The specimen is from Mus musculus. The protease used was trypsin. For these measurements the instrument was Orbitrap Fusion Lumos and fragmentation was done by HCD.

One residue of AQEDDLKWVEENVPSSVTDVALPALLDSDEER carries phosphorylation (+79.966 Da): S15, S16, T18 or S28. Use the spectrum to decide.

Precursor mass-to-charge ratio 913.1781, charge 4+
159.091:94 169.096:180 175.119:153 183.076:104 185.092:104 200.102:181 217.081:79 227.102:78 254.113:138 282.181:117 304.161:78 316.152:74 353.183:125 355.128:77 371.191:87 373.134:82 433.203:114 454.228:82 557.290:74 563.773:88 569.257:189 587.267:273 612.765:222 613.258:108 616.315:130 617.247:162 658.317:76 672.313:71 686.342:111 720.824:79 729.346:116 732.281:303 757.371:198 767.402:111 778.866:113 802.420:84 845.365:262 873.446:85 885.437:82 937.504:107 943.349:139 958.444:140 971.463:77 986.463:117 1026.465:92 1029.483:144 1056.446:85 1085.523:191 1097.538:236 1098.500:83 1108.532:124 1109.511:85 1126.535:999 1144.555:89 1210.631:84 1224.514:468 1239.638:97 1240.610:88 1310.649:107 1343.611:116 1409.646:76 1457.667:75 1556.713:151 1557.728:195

The fragment evidence, y(10)++ at 612.765, y(7) at 943.349 and y(10) at 1224.514, agrees with S28 but not with T18. y(10)++ at 612.765, y(7) at 943.349 and y(10) at 1224.514: consistent with S28, not with S16. Evidence: y(10)++ at 612.765, y(7) at 943.349 and y(10) at 1224.514. Fits S28. Does not fit S15. The position is S28, as in AQEDDLKWVEENVPSSVTDVALPALLDS(+79.97)DEER.

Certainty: confident
Matched peaks:
1126.54	y(10)-H3PO4
1224.51	y(10)
732.28	y(6)-H3PO4
587.27	int(PSSVTD)
845.37	y(7)-H3PO4
612.77	y(10)++
1557.73	b(13) 13C
1085.52	b(9)
200.10	b(2)
169.10	int(PA)
617.25	y(5)-H3PO4
175.12	y(1)
1556.71	b(13)
1029.48	y(9)-H3PO4
958.44	y(8)-H3PO4
943.35	y(7)
282.18	int(ALP)
986.46	b(8)
1343.61	b(11)
433.20	y(3)
778.87	b(13)++
1310.65	y(12)-H3PO4
185.09	int(PS)
183.08	b(2)-NH3
1239.64	y(11)-H3PO4
159.09	imm(W)
563.77	y(10)-H3PO4++
371.19	int(VPSS)
373.13	int(QED)
217.08	int(TD)
720.82	b(12)-NH3++
304.16	y(2)
355.13	int(QED-H2O)
1457.67	b(12)
316.15	int(VTD)
672.31	b(11)++
Likely interfering peptide: ADQELLMYSHDNIIC(+57.02)GITSVAFSR, 3+, precursor 914.11. Ions: y(7) 767.40, y(9) 937.50, y(10) 1097.54, y(11) 1210.63